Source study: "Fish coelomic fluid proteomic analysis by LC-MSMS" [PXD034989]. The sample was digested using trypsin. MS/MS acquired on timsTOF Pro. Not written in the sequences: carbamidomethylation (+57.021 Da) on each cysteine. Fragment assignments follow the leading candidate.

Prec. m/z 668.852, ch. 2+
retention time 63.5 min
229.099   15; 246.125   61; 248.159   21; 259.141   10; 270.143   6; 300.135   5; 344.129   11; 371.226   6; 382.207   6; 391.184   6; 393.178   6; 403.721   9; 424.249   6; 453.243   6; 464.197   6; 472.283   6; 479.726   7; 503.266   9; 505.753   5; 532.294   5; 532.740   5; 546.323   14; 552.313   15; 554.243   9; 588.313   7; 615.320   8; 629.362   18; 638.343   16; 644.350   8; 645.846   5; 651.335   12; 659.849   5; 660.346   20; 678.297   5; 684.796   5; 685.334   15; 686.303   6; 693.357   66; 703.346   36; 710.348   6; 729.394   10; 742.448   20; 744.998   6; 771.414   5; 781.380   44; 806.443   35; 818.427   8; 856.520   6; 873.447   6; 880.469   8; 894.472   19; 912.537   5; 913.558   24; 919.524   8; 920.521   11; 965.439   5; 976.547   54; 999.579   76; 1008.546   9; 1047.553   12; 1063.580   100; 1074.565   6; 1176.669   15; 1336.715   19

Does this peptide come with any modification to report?
Yes. Mods: oxidation on M7.

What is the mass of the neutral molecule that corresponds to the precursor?
That works out to 1335.689 Da: (m/z − 1.00728) × 2.

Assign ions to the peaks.
a2 (246.13); y2 (248.16); int LSGL (371.23); y7^2 (403.72); y10^2 (532.29); y5 (546.32); y6-CH4SO (629.36); b6 (644.35); precursor-H2O^2 (659.85); y6 (693.36); y7-CH4SO (742.45); y7 (806.44); y8 (919.52); y9 (976.55); y10-CH4SO (999.58); y10 (1063.58); y11 (1176.67)

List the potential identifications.
1) CLSGLLM(ox)NAITK	firm

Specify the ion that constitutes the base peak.
m/z 1063.580 represents y10, namely the last 10 residues (SGLLMNAITK), charge 1+.

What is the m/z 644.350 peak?
At m/z 644.350 the ion is b6, which denotes the first 6 residues (CLSGLL), charge 1+.

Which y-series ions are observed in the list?
y2, y5, y6, y7, y8, y9, y10 and y11.

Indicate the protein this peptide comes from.
Extracellular matrix protein 1b (A0A8C7LMD5, Oncorhynchus mykiss), residues 512 to 523; the same sequence is also encoded elsewhere (other genes: 5).